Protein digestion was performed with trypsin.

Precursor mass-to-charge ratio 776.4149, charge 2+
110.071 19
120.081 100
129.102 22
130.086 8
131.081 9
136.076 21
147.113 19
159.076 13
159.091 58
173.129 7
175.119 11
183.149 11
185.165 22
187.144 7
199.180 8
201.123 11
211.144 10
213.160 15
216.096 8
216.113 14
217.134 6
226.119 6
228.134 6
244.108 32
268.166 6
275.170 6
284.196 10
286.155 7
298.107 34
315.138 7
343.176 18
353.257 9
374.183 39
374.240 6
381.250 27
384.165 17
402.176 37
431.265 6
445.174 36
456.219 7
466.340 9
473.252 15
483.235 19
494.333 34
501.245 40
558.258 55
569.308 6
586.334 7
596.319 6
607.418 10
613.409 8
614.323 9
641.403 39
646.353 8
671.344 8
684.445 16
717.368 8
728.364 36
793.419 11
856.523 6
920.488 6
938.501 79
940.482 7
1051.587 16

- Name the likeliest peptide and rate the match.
  1. SAGWVIPIGLLFC(+47.98)K (probable)

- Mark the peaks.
  immonium F at 120.081 | y1-H2O at 129.102 | y1-NH3 at 130.086 | a2 at 131.081 | y1 at 147.113 | b2 at 159.076 | immonium W at 159.091 | internal IP-CO at 183.149 | internal VI-CO at 185.165 | internal IP at 211.144 | internal VI at 213.160 | b3 at 216.096 | internal GW-CO at 216.113 | internal GW at 244.108 | internal PIG at 268.166 | internal IGL at 284.196 | internal WV at 286.155 | y2 at 298.107 | internal GWV at 343.176 | a4 at 374.183 | internal IPIG at 381.250 | b4-H2O at 384.165 | b4 at 402.176 | internal GLLF at 431.265 | y3 at 445.174 | a5 at 473.252 | b5-H2O at 483.235 | internal PIGLL at 494.333 | b5 at 501.245 | y4 at 558.258 | a6 at 586.334 | b6-H2O at 596.319 | b6 at 614.323 | internal PIGLLF at 641.403 | y5 at 671.344 | y6 at 728.364 | y8 at 938.501 | y9 at 1051.587

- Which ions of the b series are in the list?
  b2, b3, b4, b5 and b6.

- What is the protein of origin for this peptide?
  Serotransferrin (Tf, Q921I1), residues 144 to 157 (other genes whose proteins hold it: 1).

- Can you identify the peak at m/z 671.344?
  The peak at m/z 671.344 is y5: the last 5 residues (LLFCK), charge 1+.